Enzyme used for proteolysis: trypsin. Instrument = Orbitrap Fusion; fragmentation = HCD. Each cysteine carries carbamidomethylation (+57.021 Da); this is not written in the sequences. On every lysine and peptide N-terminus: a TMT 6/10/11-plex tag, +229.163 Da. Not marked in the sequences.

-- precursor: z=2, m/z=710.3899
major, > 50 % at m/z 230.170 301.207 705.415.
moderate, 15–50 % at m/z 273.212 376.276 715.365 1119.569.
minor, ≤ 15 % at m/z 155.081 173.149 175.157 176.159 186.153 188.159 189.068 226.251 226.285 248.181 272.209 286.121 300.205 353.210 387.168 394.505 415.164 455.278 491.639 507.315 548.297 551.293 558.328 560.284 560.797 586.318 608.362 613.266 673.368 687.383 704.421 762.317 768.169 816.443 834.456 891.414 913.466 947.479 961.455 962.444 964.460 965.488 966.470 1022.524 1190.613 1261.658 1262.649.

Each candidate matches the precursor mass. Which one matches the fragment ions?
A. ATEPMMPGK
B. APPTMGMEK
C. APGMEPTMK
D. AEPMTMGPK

APGMEPTMK, labeled C.

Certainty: high
Assigned peaks:
int PG	155.081
int GM	189.068
intact tag	230.170
a1	273.212
int PGM	286.121
b1	301.207
y4 2+	353.210
y1	376.276
int PGME	415.164
b3	455.278
y2	507.315
y8-H2O 2+	551.293
a4	558.328
y8 2+	560.284
b4	586.318
y3	608.362
int PGMEPT	613.266
y4	705.415
b5	715.365
y5-H2O	816.443
y5	834.456
b7	913.466
y6-H2O	947.479
y6	965.488
y7	1022.524
y8	1119.569